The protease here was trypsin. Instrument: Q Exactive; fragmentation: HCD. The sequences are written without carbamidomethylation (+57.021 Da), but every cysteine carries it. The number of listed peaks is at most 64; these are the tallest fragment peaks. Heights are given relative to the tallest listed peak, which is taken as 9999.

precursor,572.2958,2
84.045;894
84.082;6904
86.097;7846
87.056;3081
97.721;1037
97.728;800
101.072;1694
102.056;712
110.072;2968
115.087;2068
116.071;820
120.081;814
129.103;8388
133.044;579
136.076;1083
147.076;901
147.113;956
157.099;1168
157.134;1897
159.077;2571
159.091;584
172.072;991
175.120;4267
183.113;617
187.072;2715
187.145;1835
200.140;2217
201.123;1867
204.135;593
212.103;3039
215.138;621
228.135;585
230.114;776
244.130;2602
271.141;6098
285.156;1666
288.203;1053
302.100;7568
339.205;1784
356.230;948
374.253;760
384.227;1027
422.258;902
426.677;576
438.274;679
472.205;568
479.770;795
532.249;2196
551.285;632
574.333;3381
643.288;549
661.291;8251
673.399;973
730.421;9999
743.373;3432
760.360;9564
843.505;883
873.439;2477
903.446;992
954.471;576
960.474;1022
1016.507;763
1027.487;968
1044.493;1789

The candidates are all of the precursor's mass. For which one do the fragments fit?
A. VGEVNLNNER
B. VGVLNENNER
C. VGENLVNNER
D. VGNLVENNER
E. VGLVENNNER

Option D. b and y ions with a match: 4 for A, 5 for B, 4 for C, 8 for D and 4 for E.

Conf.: 99%
Annotation:
760.360	y(6)
129.103	a(2)
661.291	y(5)
86.097	Imm-L/I
271.141	b(3)
175.120	y(1)
87.056	Imm-N
873.439	y(7)
532.249	y(4)
285.156	int GNL
157.099	b(2)
384.227	b(4)
1027.487	y(9)-NH3
356.230	a(4)
84.045	Imm-E-H2O
102.056	Imm-E
643.288	y(5)-H2O